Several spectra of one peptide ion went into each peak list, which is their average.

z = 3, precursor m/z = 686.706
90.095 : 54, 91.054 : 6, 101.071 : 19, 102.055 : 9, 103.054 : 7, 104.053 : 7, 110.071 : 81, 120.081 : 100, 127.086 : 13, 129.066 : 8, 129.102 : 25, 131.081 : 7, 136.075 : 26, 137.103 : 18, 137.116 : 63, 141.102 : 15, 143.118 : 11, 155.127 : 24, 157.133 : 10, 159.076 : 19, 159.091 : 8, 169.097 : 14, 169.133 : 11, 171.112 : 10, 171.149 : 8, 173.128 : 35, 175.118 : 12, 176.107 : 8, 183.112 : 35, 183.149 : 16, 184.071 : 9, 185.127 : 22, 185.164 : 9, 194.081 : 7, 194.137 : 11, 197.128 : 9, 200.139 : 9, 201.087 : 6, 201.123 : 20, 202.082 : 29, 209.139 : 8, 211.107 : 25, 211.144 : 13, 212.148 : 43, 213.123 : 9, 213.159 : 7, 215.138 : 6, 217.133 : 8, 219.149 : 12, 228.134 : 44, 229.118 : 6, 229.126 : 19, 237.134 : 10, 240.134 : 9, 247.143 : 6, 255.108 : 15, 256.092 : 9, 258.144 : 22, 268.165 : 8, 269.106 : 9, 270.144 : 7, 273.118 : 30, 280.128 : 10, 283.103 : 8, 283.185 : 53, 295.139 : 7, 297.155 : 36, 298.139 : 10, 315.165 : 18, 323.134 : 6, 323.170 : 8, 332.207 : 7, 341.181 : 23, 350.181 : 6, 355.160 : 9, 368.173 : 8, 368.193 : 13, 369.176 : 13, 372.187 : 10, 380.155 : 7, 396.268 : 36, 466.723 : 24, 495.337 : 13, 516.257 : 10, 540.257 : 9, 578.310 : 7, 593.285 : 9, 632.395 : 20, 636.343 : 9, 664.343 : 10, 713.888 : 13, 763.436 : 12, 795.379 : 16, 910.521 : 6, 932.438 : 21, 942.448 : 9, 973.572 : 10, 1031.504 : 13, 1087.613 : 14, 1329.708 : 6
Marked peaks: 155.127 [y1 +K[Label:13C(6)15N(2)]]; 212.148 [y2 +G]; 283.185 [y3 +A]; 396.268 [y4 +I]; 495.337 [y5 +V]; 632.395 [y6 +H]; 763.436 [y7 +M]; 973.572 [y9 +PL]; 1087.613 [y11 +GG]; 1329.708 [y14 +GGQ]; 713.888 [y15²⁺ +P]; 228.134 [b2 +LN]; 315.165 [b3 +S]; 137.116 [y1-H2O]; 194.137 [y2-H2O]; 211.107 [b2-NH3]; 297.155 [b3-H2O]; 298.139 [b3-NH3]; 368.193 [b4-H2O]; 369.176 [b4-NH3]; 200.139 [a2]; 240.134 [internal-SAV-H2O]; 255.108 [internal-NSA-H2O]; 258.144 [internal-SAV]; 268.165 [internal-GPL]; 273.118 [internal-NSA]; 368.173 [internal-MHV]; 372.187 [internal-NSAV]; 578.310 [internal-PLMHV]; 101.071 [immonium Q]; 104.053 [immonium M]; 110.071 [immonium H]; 120.081 [immonium F]
Sequence: LNSAVFPGGQGGPLMHVIAGK[Label:13C(6)15N(2)] (0.99)
Elemental formula: C86[13C]6H148N24[15N]2O25S
Calculated mass: 2057.0972 Da
Matched intensity: 48%
Protein match: Serine hydroxymethyltransferase (glyA, P0A825)
Position in protein: 252-272
Organism: Escherichia coli

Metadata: organism=Escherichia coli. The peptide ions were fragmented by HCD.